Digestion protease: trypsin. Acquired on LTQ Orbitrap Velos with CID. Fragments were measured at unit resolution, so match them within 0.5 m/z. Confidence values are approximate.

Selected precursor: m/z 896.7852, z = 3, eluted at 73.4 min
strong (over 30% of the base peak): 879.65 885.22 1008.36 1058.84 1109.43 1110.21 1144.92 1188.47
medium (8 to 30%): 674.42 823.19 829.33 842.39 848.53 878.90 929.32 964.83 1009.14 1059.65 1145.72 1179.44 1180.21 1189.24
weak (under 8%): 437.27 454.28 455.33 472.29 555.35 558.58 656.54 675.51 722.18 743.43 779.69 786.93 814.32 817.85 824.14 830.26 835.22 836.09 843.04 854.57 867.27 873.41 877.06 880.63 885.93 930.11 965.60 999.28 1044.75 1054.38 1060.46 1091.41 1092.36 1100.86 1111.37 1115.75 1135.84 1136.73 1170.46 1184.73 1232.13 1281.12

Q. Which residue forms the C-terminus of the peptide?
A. The residue is arginine (R).

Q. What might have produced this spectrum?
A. {"GAGQSATTSAVISDIVDLGRDALEEGR": 0.99}

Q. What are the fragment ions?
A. 1115.75 is y10, 779.69 is y14++, 823.19 is y15++, 879.65 is y16++, 929.32 is y17++, 964.83 is y18++, 1058.84 is y20++, 1109.43 is y21++, 1144.92 is y22++, 1188.47 is y23++, 829.33 is y24-H2O+++, 454.28 is b6-H2O, 555.35 is b7-H2O, 674.42 is y6 or b8, 1008.36 is y19++ or b21++, 1179.44 is y23-H2O++ or y23-NH3++

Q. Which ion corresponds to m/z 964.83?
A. The annotation at m/z 964.83 is y18++, which stands for the last 18 residues (AVISDIVDLGRDALEEGR), charge 2+.